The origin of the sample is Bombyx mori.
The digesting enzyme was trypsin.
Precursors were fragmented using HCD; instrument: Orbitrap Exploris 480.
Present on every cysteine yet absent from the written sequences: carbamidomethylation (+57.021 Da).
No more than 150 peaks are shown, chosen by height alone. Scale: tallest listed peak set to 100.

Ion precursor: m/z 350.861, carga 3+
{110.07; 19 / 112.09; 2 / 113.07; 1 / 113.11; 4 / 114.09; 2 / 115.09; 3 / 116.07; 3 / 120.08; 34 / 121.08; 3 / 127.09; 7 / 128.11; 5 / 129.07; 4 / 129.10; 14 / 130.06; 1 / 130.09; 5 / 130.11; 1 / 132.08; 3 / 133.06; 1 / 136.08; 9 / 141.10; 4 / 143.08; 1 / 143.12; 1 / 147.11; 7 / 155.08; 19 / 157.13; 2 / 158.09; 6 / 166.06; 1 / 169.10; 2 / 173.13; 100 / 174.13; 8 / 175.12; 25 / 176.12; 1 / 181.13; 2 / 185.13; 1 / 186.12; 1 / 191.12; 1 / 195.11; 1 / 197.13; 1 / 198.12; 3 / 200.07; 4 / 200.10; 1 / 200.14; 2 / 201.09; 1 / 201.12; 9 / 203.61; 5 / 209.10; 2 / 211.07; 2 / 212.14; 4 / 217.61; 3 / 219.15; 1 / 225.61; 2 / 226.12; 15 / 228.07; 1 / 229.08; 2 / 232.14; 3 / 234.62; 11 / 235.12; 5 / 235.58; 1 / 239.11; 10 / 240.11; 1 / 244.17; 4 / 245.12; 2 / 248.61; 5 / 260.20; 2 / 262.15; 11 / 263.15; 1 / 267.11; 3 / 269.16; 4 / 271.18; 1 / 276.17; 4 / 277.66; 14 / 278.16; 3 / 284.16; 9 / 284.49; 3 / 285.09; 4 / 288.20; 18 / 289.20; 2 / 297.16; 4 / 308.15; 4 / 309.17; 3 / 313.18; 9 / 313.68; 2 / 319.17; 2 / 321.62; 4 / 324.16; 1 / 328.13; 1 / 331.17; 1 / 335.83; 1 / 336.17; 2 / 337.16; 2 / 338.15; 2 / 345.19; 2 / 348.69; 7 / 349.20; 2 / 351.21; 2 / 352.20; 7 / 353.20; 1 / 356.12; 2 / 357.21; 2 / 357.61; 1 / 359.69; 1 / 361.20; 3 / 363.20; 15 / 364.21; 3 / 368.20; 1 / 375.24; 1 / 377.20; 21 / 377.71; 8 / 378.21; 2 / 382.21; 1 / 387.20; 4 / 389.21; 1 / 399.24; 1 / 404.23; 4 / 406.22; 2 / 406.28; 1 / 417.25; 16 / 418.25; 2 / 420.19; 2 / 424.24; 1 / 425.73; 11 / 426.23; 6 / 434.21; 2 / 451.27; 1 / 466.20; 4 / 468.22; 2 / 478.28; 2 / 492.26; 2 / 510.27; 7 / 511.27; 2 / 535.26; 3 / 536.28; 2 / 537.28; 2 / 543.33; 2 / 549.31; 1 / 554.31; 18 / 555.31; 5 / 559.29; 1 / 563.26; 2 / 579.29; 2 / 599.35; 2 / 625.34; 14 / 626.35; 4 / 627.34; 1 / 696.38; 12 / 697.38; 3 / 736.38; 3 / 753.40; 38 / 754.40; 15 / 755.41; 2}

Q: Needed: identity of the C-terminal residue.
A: Arginine (R)

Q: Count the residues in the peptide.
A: The peptide is 10 residues long.

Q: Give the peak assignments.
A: 175.12 y1 +R; 288.20 y2 +L; 417.25 y3 +E; 554.31 y4 +H; 277.66 y4^2; 625.34 y5 +A; 313.18 y5^2; 696.38 y6 +A; 348.69 y6^2; 753.40 y7 +G; 377.20 y7^2; 425.73 y8^2 +P; 284.16 y8^3; 201.12 b2 +SL; 158.09 y1-NH3; 271.18 y2-NH3; 399.24 y3-H2O; 736.38 y7-NH3; 368.20 y7-H2O^2; 173.13 a2; 345.19 prec-NH3^3; 115.09 internal AA-CO; 127.09 internal PG-CO; 129.07 internal GA; 143.08 internal AA; 155.08 internal PG; 200.10 internal GAA; 209.10 internal AH; 226.12 internal PGA; 239.11 internal HE-CO; 267.11 internal HE; 297.16 internal PGAA; 337.16 internal GAAH; 563.26 internal PGAAHE; 110.07 Imm-H; 112.09 Imm-R-NH3; 174.13 a2+i; 176.12 y1+i; 240.11 internal HE-CO+i; 278.16 y4^2+i; 284.49 y8^3+i; 289.20 y2+i; 313.68 y5^2+i; 349.20 y6^2+i; 377.71 y7^2+i; 378.21 y7^2+2i; 418.25 y3+i; 426.23 y8^2+i; 555.31 y4+i; 626.35 y5+i; 697.38 y6+i; 754.40 y7+i; 755.41 y7+2i

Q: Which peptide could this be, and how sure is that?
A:
1. SLPGAAHELR (confidence 0.99)